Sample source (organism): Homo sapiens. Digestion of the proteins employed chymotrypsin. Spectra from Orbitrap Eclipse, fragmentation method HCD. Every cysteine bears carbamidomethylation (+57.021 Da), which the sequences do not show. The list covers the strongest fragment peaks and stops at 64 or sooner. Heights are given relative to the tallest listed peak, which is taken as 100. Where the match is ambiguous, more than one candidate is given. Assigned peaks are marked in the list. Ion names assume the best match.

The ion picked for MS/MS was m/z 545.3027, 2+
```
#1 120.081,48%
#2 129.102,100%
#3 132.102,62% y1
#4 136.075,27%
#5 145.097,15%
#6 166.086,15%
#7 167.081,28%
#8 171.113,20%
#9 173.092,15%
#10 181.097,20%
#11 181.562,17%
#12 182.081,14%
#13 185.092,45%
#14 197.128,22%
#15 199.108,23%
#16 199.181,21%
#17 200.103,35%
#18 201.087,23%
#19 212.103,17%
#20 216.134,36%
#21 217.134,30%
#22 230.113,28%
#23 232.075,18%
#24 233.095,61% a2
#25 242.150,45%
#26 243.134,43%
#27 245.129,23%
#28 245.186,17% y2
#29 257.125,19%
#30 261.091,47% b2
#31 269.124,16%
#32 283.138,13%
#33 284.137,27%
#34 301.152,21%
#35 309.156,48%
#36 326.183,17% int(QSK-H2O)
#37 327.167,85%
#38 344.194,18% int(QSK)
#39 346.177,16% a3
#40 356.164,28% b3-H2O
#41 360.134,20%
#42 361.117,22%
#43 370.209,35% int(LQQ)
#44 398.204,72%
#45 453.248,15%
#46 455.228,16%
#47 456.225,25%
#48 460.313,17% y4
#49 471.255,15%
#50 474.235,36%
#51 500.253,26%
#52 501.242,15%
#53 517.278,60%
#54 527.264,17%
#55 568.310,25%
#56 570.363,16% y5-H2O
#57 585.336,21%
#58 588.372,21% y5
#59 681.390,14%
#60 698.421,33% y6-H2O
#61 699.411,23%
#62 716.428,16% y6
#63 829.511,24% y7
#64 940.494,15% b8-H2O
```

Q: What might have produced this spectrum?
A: EMLQQSKIL (prob. 99%)

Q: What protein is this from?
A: Heat shock protein HSP 90-alpha (HSP90AA1, P07900), residues 401 to 409 (shared; other genes: 2).